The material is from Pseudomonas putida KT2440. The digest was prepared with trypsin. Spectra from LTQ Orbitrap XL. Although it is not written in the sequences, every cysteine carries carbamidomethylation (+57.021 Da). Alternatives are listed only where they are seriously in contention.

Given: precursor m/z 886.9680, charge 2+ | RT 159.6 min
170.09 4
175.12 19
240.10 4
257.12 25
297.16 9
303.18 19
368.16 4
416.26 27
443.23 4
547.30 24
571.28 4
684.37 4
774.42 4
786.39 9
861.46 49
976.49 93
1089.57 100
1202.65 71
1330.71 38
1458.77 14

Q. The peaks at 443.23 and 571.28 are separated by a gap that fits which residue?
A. Subtraction gives 128.05, which matches the residue mass of glutamine (Q) (128.06).

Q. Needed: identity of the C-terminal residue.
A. Arginine, written R.

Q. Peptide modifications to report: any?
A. Negative.

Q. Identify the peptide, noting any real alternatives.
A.
1. VSQQQLLDSNLMLQR: firm

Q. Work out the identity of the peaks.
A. {"175.12": "y1+", "303.18": "y2+", "416.26": "y3+", "547.30": "y4+", "774.42": "y6+", "861.46": "y7+", "976.49": "y8+", "1089.57": "y9+", "1202.65": "y10+", "1330.71": "y11+", "1458.77": "y12+", "443.23": "b4+", "571.28": "b5+", "684.37": "b6+", "297.16": "b3-H2O+", "257.12": "QQ internal"}

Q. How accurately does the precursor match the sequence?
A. theoretical_mz=886.9698; error=-2.0 ppm.